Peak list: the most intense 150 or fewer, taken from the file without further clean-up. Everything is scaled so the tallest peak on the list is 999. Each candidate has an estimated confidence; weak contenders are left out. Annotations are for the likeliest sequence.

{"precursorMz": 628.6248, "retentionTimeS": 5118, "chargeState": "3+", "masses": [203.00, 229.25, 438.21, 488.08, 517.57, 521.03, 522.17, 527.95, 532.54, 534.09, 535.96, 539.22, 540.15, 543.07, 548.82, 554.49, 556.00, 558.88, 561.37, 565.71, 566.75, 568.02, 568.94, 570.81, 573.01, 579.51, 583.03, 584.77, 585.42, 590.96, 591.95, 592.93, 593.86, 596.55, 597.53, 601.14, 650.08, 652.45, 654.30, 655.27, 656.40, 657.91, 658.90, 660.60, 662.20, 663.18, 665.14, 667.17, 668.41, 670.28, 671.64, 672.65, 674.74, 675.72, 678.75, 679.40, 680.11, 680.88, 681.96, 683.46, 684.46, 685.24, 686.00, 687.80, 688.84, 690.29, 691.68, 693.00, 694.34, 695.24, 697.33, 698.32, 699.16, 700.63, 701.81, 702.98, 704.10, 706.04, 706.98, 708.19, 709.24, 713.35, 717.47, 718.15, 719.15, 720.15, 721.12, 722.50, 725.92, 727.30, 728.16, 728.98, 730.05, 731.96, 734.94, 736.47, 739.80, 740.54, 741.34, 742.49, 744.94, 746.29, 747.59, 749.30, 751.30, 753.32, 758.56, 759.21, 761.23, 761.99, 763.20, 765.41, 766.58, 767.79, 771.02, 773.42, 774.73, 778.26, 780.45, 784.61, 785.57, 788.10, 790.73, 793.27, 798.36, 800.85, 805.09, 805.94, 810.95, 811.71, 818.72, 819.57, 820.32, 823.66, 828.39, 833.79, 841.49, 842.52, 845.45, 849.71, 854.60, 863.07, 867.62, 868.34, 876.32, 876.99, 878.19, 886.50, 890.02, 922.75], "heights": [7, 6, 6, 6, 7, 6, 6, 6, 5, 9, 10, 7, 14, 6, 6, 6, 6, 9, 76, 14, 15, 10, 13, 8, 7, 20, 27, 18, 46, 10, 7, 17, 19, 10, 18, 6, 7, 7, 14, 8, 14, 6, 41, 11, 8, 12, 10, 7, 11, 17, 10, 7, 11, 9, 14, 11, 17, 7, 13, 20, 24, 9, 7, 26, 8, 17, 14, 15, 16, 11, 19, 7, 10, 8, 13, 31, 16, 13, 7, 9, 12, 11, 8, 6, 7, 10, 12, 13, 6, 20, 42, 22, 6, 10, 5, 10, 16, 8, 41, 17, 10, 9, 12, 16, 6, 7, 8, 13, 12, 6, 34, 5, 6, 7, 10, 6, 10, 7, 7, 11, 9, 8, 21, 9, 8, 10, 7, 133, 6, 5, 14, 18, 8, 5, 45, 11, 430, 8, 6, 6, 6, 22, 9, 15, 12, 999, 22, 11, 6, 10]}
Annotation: y15^2+ (828.39), b13^2+ (741.34), b14^2+ +E (805.94), b16^2+ +AA (876.99), y8 or b15^2+ (841.49)
Peptide call: DIAFHLGC[+57.0215]EEHTAEAAL (confident)
Elemental formula: C81H122N22O28S; Intensity explained: 49%; Backbone bonds with an ion: 4 of 16; Organism: Schizosaccharomyces pombe; Measured neutral mass: 1882.853 Da; Residues the ladder does not order: D1-I2, A3-A13

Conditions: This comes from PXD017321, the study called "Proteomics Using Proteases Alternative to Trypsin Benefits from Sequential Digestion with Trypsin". Origin (species): Schizosaccharomyces pombe OY26. Experimental condition: strain: oy26; material: whole cell lysate; extract: in-gel digest with AspN. Digestion: Asp-N. Instrument and fragmentation method: LTQ Orbitrap Elite, CID. Fragment tolerance: 0.5 m/z.